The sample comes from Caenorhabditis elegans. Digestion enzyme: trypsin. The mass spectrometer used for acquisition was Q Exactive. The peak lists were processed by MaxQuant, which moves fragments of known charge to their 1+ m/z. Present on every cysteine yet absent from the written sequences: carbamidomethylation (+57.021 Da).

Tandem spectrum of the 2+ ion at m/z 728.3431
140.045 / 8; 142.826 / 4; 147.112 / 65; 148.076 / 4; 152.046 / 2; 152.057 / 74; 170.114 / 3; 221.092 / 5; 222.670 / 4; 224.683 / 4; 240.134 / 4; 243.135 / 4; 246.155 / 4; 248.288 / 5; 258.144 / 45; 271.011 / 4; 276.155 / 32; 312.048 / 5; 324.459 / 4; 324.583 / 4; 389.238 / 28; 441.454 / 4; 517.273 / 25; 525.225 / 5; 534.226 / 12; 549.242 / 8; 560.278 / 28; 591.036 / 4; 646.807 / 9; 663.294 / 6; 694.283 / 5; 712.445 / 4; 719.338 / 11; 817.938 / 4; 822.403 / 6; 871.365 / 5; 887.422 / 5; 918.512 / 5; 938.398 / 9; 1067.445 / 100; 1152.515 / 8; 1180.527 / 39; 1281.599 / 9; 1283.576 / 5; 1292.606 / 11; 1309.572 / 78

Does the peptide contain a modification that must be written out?
No reportable modification.

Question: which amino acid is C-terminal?
The residue is lysine (K).

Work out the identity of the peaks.
147.11 y1, 221.09 b2, 243.14 int. EL, 258.14 y2-H2O, 276.16 y2, 389.24 y3, 517.27 y8++, 525.23 b9-H2O++, 534.23 b9++, 646.81 y11++, 694.28 b6, 719.34 precursor-H2O++, 918.51 y7, 938.40 b8, 1067.45 b9, 1180.53 b10, 1292.61 y11, 1309.57 b11

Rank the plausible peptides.
YGSDDRLMELEK
Est. probability: 99%

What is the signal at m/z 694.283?
The peak at m/z 694.283 comes from b6, that is, the first 6 residues (YGSDDR), charge 1+.

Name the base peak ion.
The ion observed at m/z 1067.445 is b9. It represents the first 9 residues (YGSDDRLME), charge 1+.

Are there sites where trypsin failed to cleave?
1 missed: after R6.